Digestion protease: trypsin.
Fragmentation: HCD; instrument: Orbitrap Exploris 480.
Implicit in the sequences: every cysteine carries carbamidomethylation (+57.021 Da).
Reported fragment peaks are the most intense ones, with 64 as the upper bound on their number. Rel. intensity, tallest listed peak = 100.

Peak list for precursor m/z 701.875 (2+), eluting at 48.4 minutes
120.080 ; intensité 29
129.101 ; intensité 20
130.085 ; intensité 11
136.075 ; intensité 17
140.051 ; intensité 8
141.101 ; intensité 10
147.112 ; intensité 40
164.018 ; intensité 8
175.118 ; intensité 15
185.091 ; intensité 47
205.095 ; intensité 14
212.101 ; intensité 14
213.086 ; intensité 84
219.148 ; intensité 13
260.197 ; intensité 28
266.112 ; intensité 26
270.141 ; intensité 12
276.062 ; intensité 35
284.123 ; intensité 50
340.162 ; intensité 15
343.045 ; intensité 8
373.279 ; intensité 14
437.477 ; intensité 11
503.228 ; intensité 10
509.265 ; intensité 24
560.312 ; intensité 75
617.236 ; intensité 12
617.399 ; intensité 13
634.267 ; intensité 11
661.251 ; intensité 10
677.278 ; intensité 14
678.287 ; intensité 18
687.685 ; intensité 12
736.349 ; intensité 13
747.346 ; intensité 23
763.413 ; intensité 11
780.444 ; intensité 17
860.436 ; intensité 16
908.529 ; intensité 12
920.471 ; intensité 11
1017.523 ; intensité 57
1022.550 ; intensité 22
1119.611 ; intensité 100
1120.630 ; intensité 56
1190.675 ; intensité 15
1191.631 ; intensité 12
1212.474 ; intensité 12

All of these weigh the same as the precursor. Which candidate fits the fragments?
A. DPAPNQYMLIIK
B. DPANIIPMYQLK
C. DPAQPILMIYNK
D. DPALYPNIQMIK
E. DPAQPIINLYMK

Which one? A, DPAPNQYMLIIK. Matched ions (b and y): 11 for A, 7 for B, 6 for C, 7 for D and 6 for E.

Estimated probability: 99%
Peak annotations: 129.101 is y(1)-H2O; 130.085 is y(1)-NH3; 136.075 is Y immonium; 147.112 is y(1); 185.091 is a(2); 212.101 is PN internal; 213.086 is b(2); 260.197 is y(2); 266.112 is b(3)-H2O; 284.123 is b(3); 340.162 is PNQ internal; 373.279 is y(3); 560.312 is y(9)^2; 617.399 is y(5); 747.346 is PNQYML internal; 908.529 is y(7); 1022.550 is y(8); 1119.611 is y(9); 1190.675 is y(10)